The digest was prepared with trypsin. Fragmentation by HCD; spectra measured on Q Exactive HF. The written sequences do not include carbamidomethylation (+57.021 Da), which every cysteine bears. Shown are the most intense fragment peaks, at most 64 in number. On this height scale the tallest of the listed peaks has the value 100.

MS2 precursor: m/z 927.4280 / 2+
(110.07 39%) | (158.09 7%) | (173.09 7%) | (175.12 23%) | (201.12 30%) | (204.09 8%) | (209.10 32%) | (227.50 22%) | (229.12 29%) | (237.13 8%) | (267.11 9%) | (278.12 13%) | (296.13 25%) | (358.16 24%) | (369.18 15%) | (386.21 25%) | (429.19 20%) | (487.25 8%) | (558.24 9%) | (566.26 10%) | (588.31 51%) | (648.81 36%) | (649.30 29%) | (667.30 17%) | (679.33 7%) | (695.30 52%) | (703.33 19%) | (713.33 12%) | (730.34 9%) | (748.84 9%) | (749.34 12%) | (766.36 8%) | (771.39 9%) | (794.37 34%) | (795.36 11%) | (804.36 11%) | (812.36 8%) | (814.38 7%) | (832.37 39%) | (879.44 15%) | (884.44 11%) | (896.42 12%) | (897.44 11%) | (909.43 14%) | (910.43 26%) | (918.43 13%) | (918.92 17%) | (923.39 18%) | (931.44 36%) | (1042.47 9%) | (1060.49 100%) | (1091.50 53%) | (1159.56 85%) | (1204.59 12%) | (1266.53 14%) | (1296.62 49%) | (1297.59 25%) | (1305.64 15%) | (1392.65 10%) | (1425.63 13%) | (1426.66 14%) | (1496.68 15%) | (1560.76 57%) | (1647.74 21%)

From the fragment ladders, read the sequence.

Given a precursor m/z of 927.4280 and a charge of 2+, the neutral mass equals 1852.841 Da.

The y ladder begins at 19.018 (water plus a proton) and is read from the C-terminus:
y1 175.12: +156.10 = R
y3 386.21: +211.09 = a gap, perhaps N + P
y4 487.25: +101.04 = T
y5 588.31: +101.06 = T
y6 703.33: +115.02 = D
y7 832.37: +129.04 = E
y8 931.44: +99.07 = V
y9 1060.49: +129.05 = E
y10 1159.56: +99.07 = V
y11 1296.62: +137.06 = H
What is left from the last y ion to MH+: 557.23 = a stretch that the mass alone does not identify

b series read N-terminus first; origin at a proton (1.007):
b2 229.12: +228.11 = a gap, perhaps D + L/I, or E + V, or M + P
b3 358.16: +129.04 = E
b4 429.19: +71.03 = A
b5 558.24: +129.05 = E
b6 695.30: +137.06 = H
b7 794.37: +99.07 = V
b8 923.39: +129.02 = E
b(n) 1266.53: +343.14 = a stretch that the mass alone does not identify

The steps fix [228.11]EAEHVEVEDTT[211.09]R, where a mass stands for residues that they leave open.

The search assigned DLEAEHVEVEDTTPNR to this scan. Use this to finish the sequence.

Gap 228.11 -> DL (228.111)
Gap 211.09 -> PN (211.096)
Calculated mass 1852.844 Da; observed 1852.841 Da.

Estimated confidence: confident, 99%
Peak assignments:
H immonium	110.07
y_1-17	158.09
y_1	175.12
a_2	201.12
b_2	229.12
int HV	237.13
int EH	267.11
b_3	358.16
y_3-17	369.18
y_3	386.21
b_4	429.19
y_4	487.25
b_5	558.24
y_5	588.31
y_11^2	648.81
a_6	667.30
b_6	695.30
y_6	703.33
y_12^2	713.33
y_13^2	748.84
y_13^2+i	749.34
b_7	794.37
y_14-18^2	804.36
y_7-18	814.38
y_7	832.37
precursor-18^2	918.43
precursor-17^2	918.92
b_8	923.39
y_8	931.44
y_9-18	1042.47
y_9	1060.49
y_10	1159.56
b_11	1266.53
y_11	1296.62
y_12	1425.63
y_13	1496.68